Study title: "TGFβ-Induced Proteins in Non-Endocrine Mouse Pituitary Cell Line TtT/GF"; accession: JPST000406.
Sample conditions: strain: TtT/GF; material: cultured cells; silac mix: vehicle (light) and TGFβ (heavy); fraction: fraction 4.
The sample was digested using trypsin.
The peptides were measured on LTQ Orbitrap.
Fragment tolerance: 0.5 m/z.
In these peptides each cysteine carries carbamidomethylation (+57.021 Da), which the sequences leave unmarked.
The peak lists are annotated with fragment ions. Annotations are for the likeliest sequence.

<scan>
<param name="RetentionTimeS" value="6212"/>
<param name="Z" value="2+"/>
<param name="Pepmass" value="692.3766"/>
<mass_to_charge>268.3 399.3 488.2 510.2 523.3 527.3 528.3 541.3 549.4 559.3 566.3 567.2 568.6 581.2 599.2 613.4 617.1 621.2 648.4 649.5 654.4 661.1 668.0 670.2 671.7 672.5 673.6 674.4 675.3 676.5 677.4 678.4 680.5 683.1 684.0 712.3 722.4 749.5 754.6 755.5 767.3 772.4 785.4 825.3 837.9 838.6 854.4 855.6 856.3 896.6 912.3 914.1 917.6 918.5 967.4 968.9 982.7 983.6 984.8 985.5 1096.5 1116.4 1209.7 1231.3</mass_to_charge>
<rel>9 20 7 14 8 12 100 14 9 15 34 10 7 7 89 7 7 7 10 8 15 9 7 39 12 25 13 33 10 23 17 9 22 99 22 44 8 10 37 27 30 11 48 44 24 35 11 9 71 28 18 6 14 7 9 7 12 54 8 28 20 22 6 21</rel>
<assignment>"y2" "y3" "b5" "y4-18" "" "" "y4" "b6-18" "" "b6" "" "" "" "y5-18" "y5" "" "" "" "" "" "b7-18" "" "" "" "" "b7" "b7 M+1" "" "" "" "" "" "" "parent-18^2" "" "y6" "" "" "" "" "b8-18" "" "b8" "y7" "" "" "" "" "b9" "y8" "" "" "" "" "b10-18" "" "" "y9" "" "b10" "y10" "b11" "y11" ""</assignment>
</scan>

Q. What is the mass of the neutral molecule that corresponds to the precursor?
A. The value is 1382.739 Da, the product of (m/z − 1.00728) and 2.

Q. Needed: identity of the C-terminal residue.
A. It is lysine (K).

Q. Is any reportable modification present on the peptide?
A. Yes (a heavy SILAC label on K13).

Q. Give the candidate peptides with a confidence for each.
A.
* SSLLSALLAEMDK(+6.02) [99%]

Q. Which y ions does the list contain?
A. y2, y3, y4, y5, y6, y7, y8, y9, y10 and y11.

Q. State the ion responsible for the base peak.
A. m/z 528.3 is y4: the last 4 residues (EMDK), charge 1+.

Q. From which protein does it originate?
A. Multidrug resistance-associated protein 1 (Abcc1, O35379), residues 685 to 697.

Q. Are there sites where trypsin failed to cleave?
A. None were missed.